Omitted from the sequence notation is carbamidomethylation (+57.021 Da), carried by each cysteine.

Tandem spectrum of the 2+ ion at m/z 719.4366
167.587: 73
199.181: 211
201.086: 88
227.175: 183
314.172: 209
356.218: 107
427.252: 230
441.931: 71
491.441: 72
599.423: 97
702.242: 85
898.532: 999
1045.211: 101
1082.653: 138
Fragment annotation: 599.42: y5, 898.53: y8, 1082.65: y10, 227.18: b2, 356.22: b3, 427.25: b4, 199.18: a2, 201.09: EA internal, 314.17: LEA internal
Proposed peptides:
#1 LLEALPSDVLIVR, 90%
Modifications: none
Monoisotopic mass: 1436.8603 Da
Intensity explained: 85%
Precursor neutral mass: 1436.859 Da

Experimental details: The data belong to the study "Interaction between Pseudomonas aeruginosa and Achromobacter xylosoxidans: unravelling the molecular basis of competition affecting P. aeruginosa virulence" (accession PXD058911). Species in the dataset: Pseudomonas aeruginosa and Achromobacter xylosoxidans. Enzymatic digestion was performed using trypsin. Analysis was carried out on Q Exactive HF.